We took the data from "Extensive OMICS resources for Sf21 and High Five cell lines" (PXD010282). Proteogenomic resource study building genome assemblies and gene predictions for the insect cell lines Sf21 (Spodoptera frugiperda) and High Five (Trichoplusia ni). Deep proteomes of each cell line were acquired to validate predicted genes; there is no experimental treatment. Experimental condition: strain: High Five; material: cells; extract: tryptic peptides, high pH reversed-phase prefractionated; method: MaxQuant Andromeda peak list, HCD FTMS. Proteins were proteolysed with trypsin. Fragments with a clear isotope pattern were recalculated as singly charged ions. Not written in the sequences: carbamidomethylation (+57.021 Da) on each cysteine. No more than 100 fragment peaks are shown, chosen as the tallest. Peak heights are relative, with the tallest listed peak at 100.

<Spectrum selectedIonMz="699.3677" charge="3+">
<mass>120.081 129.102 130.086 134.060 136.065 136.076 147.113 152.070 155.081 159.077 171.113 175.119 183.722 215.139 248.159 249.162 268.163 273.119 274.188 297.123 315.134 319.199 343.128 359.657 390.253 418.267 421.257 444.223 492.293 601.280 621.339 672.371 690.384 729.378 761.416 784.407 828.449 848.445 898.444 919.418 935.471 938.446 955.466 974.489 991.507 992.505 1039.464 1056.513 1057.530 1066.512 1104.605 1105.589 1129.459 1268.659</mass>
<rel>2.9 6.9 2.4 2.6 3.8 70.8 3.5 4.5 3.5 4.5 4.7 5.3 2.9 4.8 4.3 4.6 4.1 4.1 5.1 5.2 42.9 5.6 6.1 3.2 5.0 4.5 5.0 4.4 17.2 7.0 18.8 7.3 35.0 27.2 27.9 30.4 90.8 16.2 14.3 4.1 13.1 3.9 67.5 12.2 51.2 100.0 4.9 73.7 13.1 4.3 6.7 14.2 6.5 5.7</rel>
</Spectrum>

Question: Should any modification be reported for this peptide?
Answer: No, none.

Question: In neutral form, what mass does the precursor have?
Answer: 2095.081 Da, which is the difference m/z − 1.00728 multiplied by 3.

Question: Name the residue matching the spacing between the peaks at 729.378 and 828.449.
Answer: The gap equals 99.071 and corresponds to valine (V), which has a residue mass of 99.068.

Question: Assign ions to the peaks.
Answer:
129.102: y1-H2O
130.086: y1-NH3
136.076: imm(Y)
147.113: y1
159.077: int(SA)
171.113: int(IG)
248.159: y2
273.119: int(GTN)
319.199: y3
418.267: y4
672.371: y7-H2O
690.384: y7
729.378: b7
761.416: y8
784.407: y16++
828.449: b8
848.445: y9
935.471: y10
974.489: b9-NH3
991.507: b9
992.505: y11
1104.605: b10
1105.589: y12
1268.659: y13

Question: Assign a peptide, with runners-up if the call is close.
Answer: KVDEGSLVYIGSSAGTNVATK - high